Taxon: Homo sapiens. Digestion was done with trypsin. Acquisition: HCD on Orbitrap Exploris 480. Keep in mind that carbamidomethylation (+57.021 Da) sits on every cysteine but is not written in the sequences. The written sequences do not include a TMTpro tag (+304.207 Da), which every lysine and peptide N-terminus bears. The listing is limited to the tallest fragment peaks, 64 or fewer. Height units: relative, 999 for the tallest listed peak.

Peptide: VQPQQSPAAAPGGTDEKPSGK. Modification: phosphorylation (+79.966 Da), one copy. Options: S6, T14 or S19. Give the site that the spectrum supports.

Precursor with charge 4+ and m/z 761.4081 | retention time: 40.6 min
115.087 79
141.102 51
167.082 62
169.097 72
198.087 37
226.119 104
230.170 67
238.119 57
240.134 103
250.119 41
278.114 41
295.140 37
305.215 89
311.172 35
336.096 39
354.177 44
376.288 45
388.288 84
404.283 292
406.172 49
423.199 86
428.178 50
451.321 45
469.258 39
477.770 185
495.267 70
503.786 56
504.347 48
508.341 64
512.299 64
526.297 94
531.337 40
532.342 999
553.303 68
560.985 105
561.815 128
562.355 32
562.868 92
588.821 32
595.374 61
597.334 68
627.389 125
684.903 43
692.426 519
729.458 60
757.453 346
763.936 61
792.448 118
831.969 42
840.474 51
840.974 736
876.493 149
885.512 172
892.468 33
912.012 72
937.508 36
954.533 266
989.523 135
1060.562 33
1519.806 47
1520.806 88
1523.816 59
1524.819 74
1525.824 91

S6 fits y10 2+ at 792.448, y11 2+ at 840.974 and y12 2+ at 876.493; the alternative, T14, fails to. Putting the modification on S6 matches y4 at 692.426, y11 2+ at 840.974 and y12 2+ at 876.493; putting it on S19 does not. Assigned site S6: VQPQQS[+79.9663]PAAAPGGTDEKPSGK.

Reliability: very high, 99%
Fragment ions: 141.10 [int(PA-CO)], 169.10 [int(PA)], 226.12 [int(QP)], 240.13 [int(PAA)], 305.22 [tag ion], 311.17 [int(PAAA)], 336.10 [int(S[+79.9663]PA)], 354.18 [int(QPQ)], 376.29 [a1], 404.28 [b1], 428.18 [int(PGGTD)], 451.32 [y1], 504.35 [a2], 508.34 [y2], 532.34 [b2], 560.99 [y11 3+], 562.36 [int(EK)], 562.87 [y5 2+], 595.37 [y3], 627.39 [y6 2+], 684.90 [y7 2+], 692.43 [y4], 729.46 [a4], 757.45 [b4], 763.94 [y9 2+], 792.45 [y10 2+], 831.97 [y11-H2O 2+], 840.97 [y11 2+], 876.49 [y12 2+], 885.51 [b5], 912.01 [y13 2+], 954.53 [b6-H3PO4]